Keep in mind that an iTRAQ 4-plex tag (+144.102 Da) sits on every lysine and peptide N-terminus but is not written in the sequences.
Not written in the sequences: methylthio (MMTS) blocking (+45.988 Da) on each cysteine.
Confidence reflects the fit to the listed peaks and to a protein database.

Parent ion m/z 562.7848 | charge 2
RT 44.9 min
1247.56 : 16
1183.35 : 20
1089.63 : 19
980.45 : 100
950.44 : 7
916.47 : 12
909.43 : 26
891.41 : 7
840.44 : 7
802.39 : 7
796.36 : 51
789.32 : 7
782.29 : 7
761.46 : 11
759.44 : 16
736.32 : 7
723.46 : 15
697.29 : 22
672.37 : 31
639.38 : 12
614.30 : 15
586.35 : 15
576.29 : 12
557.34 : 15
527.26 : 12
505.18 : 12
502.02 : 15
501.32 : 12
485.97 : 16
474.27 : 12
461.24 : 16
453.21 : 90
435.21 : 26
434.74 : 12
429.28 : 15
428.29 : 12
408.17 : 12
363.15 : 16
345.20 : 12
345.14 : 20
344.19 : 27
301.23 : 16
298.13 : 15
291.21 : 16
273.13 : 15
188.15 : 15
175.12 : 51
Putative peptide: ALVEDYDR - 0.99
Mass error: -7.2 ppm; Share of listed intensity explained: 30%; Cleavages seen: 6 of 7; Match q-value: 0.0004; Protein match: CbbBc protein (DN052_07920, A0A2W1K411); Observed mass: 1123.555 Da; Order not shown by the fragments: Y6-D7
Fragment annotation:
mz,ion
453.21,y3
697.29,y5
796.36,y6
909.43,y7
557.34,b4
672.37,b5
950.44,b7
891.41,y7-H2O
188.15,a1
301.23,a2

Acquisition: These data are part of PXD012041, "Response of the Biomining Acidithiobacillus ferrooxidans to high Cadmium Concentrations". Sample from Acidithiobacillus ferrooxidans ATCC 53993. Cells washed, sonicated; proteins precipitated, reduced (TCEP), alkylated (MMTS), trypsin-digested, iTRAQ 4-plex labelled (114 control, 115 adapted 100 mM CdSO4, 116 75 mM CdSO4 shock), pooled; nanoLC C18 250 min gradient, TripleTOF 5600 IDA. Sample details: strain: ATCC 53993; material: cells; itraq mix: control (114), adapted to 100 mM CdSO4 (115), 60 min shock in 75 mM CdSO4 (116). Proteolysis was carried out with trypsin. Instrument for these spectra: TripleTOF 5600.